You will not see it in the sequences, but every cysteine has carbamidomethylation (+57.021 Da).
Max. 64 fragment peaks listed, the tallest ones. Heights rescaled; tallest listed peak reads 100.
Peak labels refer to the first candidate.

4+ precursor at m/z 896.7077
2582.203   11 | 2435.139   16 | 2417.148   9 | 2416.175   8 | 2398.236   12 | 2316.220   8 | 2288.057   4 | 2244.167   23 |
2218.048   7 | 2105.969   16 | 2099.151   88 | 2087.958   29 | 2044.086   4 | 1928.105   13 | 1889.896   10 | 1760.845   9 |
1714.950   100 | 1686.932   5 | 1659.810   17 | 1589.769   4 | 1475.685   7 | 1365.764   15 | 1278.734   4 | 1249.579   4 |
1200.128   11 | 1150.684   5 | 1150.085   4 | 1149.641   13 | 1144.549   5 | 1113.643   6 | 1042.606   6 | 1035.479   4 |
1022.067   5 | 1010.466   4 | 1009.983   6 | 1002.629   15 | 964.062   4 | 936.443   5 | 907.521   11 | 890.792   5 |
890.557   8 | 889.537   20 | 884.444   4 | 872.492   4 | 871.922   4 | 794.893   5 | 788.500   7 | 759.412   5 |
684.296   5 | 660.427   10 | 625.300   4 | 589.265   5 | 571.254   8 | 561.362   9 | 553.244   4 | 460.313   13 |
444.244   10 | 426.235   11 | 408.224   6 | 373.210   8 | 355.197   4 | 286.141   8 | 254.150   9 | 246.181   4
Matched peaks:
246.18 → y2
460.31 → y4
561.36 → y5
660.43 → y6
788.50 → y7
889.54 → y8
1002.63 → y9
1278.73 → y11
1365.76 → y12
1249.58 → b12
625.30 → b12++
1475.69 → b14
794.89 → b15++
1659.81 → b16
1760.85 → b17
1889.90 → b18
1009.98 → b19++
2105.97 → b20
2435.14 → b23
2582.20 → b24
1144.55 → b11-H2O
871.92 → b17-H2O++
936.44 → b18-H2O++
2087.96 → b20-H2O
2288.06 → b22-H2O
2417.15 → b23-H2O
444.24 → internal KN[+0.9840]SL
Top hit: EKN[+0.9840]SLKESSASSPELATEESISEFLTQVTTLVK [85%]; else none of these [15%]
PTMs: deamidation on N3
Formula: C154H255N37O60
Mass error: -0.6 ppm
Bond coverage: 18 of 32
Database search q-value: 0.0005
Precursor neutral mass: 3582.802 Da
Order taken from the database: E1-S12, P13-E14, T30-L31, V32-K33

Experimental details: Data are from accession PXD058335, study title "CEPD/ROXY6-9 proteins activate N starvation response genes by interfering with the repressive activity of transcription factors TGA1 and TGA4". The sample was sourced from Arabidopsis thaliana. Recorded for this sample: strain: Col-0; material: root; treatment: biotin 150 µM, 1 h; extract: streptavidin pull-down of biotinylated proteins. Digestion of the proteins employed trypsin. MS used: Q Exactive HF. Where isotope peaks gave a fragment's charge, it was converted to its singly charged m/z.